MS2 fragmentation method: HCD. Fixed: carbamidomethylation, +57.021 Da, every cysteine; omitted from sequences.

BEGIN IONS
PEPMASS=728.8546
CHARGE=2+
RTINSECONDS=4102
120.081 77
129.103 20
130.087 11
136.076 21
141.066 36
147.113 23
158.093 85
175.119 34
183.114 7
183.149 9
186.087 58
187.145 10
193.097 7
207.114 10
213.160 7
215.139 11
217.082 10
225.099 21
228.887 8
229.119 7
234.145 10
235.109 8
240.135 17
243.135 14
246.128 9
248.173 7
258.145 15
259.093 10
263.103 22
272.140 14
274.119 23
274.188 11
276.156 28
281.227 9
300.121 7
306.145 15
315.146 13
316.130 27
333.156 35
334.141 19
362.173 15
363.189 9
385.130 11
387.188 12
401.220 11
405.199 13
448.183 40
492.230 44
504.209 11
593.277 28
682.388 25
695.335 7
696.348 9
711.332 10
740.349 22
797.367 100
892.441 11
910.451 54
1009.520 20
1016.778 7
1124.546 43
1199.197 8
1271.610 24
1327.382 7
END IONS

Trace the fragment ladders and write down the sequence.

Taking the precursor at m/z 728.8546 with its charge of 2+, we get a neutral mass of 1455.695 Da.

Beginning at water plus a proton (19.018), read the y ions from the C-terminus:
y1 147.113: +128.095 = K
y2 276.156: +129.043 = E
y3 405.199: +129.043 = E
y4 492.230: +87.031 = S
y5 593.277: +101.047 = T
y6 740.349: +147.072 = F
y7 797.367: +57.018 = G
y8 910.451: +113.084 = L/I
y9 1009.520: +99.069 = V
y10 1124.546: +115.026 = D
y11 1271.610: +147.064 = F
Delta mass, final y ion to intact peptide (MH+): 185.09 = tentatively A + N, or G + Q, order unknown

Take a proton (1.007) as the start and read the b series from the N-terminus:
b2 186.087: +185.080 = tentatively A + N, or G + Q, order unknown
b3 333.156: +147.069 = F
b4 448.183: +115.027 = D

Putting the steps together: [185.080 Da]FDVLGFTSEEK. This is not a full sequence. Any L could be I.

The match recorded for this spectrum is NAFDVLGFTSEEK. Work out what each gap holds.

NA weighs 185.080, for the gap of 185.080.
Whole peptide: calculated 1455.688 Da, measured 1455.695.

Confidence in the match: secure, 99%
Interpreted peaks:
y7	797.367
a2	158.093
imm F	120.081
b2	186.087
y8	910.451
y4	492.230
y10	1124.546
b4	448.183
b3	333.156
y2	276.156
y5	593.277
b3-NH3	316.130
y11	1271.610
y1	147.113
y6	740.349
FD internal	263.103
y1-H2O	129.103
y9	1009.520
AFD internal	334.141
GFT internal	306.145
FDV internal	362.173
y2-H2O	258.145
b3-H2O	315.146
y3	405.199
y3-H2O	387.188
y1-NH3	130.087
y8-H2O	892.441
SE internal	217.082
EE internal	259.093
FD-CO internal	235.109
VL internal	213.160